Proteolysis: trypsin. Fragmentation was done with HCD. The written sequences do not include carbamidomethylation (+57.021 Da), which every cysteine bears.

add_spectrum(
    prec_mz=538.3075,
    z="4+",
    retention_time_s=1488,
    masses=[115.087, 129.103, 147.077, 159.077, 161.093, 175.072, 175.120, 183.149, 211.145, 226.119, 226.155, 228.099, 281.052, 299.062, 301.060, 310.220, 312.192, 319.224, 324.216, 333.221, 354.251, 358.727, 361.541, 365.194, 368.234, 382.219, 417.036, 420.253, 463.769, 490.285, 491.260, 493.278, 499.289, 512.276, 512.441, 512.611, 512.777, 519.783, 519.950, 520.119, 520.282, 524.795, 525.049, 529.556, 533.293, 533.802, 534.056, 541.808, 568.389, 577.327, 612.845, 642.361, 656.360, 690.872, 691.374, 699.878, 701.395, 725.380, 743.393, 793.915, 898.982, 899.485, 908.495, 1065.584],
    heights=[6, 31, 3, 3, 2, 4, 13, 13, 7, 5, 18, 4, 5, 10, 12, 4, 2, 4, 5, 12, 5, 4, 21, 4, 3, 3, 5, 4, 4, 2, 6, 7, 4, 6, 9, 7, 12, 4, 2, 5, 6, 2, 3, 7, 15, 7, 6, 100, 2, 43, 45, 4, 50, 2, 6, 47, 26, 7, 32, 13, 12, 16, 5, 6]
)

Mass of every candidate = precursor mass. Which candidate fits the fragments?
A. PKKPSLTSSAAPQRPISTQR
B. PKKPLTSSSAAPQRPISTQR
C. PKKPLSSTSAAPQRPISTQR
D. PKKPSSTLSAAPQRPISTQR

Answer B: PKKPLTSSSAAPQRPISTQR.

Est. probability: 0.99
Peak assignments: 147.077 (SS-CO internal), 159.077 (SA internal), 175.072 (SS internal), 175.120 (y1), 183.149 (PL-CO internal), 211.145 (PL internal), 226.119 (PQ internal), 226.155 (b2), 312.192 (PLT internal), 324.216 (b6-H2O²⁺), 333.221 (b6²⁺), 354.251 (b3), 361.541 (y9³⁺), 382.219 (PQR internal), 420.253 (b8²⁺), 463.769 (b9²⁺), 490.285 (b10-H2O²⁺), 491.260 (y4), 493.278 (y8²⁺), 499.289 (b10²⁺), 533.293 (y9-NH3²⁺), 533.802 (precursor-H2O⁴⁺), 534.056 (precursor-NH3⁴⁺), 541.808 (y9²⁺), 577.327 (y10²⁺), 612.845 (y11²⁺), 642.361 (y18³⁺), 656.360 (y12²⁺), 690.872 (y13-H2O²⁺), 699.878 (y13²⁺), 701.395 (y6), 743.393 (y14²⁺), 793.915 (y15²⁺), 898.982 (y17²⁺), 899.485 (y17²⁺ M+1), 1065.584 (y9-NH3)